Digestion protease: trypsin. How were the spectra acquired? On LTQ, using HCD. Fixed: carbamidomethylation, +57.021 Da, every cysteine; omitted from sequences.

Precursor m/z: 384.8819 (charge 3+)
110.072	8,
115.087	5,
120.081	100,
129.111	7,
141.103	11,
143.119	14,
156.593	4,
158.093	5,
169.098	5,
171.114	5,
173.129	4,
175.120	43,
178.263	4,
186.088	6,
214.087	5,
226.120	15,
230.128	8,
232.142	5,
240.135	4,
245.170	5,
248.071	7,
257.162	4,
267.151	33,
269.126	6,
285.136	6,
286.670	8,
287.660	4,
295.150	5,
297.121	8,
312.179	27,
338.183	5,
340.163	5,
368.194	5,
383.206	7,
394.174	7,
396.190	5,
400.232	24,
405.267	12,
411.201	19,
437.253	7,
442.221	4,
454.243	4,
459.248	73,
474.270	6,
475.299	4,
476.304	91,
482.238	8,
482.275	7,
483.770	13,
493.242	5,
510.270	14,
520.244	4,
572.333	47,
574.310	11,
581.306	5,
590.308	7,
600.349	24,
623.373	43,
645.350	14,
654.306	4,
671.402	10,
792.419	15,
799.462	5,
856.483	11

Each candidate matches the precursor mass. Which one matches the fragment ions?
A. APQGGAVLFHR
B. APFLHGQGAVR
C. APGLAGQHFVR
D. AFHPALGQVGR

Best fit: A

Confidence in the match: near certain
Labelled peaks: [(110.07, "imm(H)"), (120.08, "imm(F)"), (141.10, "a2"), (143.12, "int. AV-28"), (156.59, "y2(2+)"), (158.09, "y1-17"), (169.10, "b2"), (171.11, "int. AV"), (175.12, "y1"), (186.09, "int. QG"), (226.12, "int. PQ"), (230.13, "y3(2+)"), (285.14, "int. FH"), (286.67, "y4(2+)"), (295.15, "y2-17"), (312.18, "y2"), (340.16, "int. PQGG"), (383.21, "a5"), (394.17, "b5-17"), (400.23, "y7(2+)"), (411.20, "b5"), (442.22, "y3-17"), (454.24, "a6"), (459.25, "y3"), (482.24, "b6"), (510.27, "int. PQGGAV"), (572.33, "y4"), (581.31, "b7"), (671.40, "y5"), (799.46, "y7"), (856.48, "y8")]